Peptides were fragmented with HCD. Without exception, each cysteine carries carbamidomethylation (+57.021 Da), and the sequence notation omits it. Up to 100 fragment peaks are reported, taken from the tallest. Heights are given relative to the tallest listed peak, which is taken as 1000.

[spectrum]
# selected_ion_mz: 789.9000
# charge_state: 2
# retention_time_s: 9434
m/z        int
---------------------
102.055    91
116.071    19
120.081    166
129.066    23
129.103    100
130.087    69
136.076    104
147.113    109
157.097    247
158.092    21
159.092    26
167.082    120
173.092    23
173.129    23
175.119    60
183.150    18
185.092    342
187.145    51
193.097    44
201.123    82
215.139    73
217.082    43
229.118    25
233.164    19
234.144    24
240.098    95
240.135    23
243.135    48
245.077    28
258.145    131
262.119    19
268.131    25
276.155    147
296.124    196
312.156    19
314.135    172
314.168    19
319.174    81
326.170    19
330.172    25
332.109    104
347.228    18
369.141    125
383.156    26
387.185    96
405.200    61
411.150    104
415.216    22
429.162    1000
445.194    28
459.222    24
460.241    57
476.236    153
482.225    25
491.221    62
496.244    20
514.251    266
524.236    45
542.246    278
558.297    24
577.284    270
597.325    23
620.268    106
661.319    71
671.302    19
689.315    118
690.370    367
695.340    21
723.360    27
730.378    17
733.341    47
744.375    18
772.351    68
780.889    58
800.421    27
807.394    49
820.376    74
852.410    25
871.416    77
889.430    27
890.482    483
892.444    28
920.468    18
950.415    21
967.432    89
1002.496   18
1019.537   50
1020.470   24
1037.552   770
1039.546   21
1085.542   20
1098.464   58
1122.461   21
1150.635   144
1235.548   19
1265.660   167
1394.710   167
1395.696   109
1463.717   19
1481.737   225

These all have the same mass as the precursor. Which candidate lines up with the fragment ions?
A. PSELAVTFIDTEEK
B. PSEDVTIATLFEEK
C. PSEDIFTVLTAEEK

C, namely PSEDIFTVLTAEEK.

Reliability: secure
Peak identities: Imm-E (102.055), Imm-F (120.081), y1-H2O (129.103), y1-NH3 (130.087), y1 (147.113), a2 (157.097), b2-H2O (167.082), internal-TA (173.092), internal-TV-CO (173.129), b2 (185.092), internal-LT-CO (187.145), internal-TV (201.123), internal-LT (215.139), internal-SE (217.082), internal-DI (229.118), internal-ED (245.077), y2-H2O (258.145), y2 (276.155), b3-H2O (296.124), b3 (314.135), internal-SED (332.109), y3-H2O (387.185), y3 (405.200), b4-H2O (411.150), internal-LTAE (415.216), b4 (429.162), internal-SEDI (445.194), y4 (476.236), a5 (514.251), b5-H2O (524.236), b5 (542.246), y5 (577.284), a6 (661.319), b6-H2O (671.302), b6 (689.315), y6 (690.370), b7-H2O (772.351), prec-H2O^2+ (780.889), b8-H2O (871.416), b8 (889.430), y8 (890.482), y9-H2O (1019.537), y9 (1037.552), b10-H2O (1085.542), y10 (1150.635), y11 (1265.660), y12 (1394.710), y13-H2O (1463.717), y13 (1481.737)